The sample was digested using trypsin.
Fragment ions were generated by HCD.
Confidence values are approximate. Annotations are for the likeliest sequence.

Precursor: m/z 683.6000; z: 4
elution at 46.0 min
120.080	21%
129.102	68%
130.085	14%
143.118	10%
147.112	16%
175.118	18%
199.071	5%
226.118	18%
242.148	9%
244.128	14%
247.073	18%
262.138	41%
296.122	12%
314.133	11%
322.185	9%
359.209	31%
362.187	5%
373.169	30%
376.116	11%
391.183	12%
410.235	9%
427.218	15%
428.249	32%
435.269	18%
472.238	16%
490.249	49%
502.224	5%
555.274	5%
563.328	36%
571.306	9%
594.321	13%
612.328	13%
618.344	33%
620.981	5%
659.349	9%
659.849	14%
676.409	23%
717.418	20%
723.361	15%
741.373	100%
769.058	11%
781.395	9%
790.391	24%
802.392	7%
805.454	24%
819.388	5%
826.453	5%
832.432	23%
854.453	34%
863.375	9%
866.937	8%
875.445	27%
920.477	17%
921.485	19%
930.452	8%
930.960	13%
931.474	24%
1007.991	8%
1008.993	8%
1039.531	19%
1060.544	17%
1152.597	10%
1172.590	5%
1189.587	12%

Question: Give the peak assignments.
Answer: y1 +K 147.112, y2 +D 262.138, y3 +E 391.183, y4 +V 490.249, y5 +K 618.344, y6 +V 717.418, y6 2+ 359.209, y7 +D 832.432, y9 +EV 1060.544, y10 +E 1189.587, y11 2+ +K 659.349, y13 2+ +FD 790.391, y15 2+ +GI 875.445, y20 2+ 1152.597, b4 428.249, b6 +PS 612.328, b7 +E 741.373, b8 +L 854.453, b10 +QG 1039.531, b18 2+ 1007.991, y1-H2O 129.102, y1-NH3 130.085, y2-H2O 244.128, y3-H2O 373.169, y4-H2O 472.238, y13-H2O 2+ 781.395, y15-NH3 2+ 866.937, y16-H2O 2+ 930.452, y16-NH3 2+ 930.960, b4-H2O 410.235, b6-H2O 594.321, b7-H2O 723.361, b7-H2O 2+ 362.187, internal-LQ 242.148, internal-PSE-H2O 296.122, internal-PSE 314.133, internal-ELPS 427.218, internal-PSELQ 555.274, imm F 120.080, y11 2+ M+1 659.849

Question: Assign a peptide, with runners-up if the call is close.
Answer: KGELPSELQGIFDKEEVDVKVEDK (prob. 0.99)

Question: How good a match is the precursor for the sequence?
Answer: Theoretical m/z 683.6064; mass error -9.3 ppm.

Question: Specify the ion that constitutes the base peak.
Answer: m/z 741.373 is identified as b7, representing the first 7 residues (KGELPSE), charge 1+.

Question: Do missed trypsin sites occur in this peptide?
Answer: 3 found, after K1, K14 and K20.

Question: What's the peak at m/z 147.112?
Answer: The m/z 147.112 peak is y1, meaning the last residue (K), charge 1+.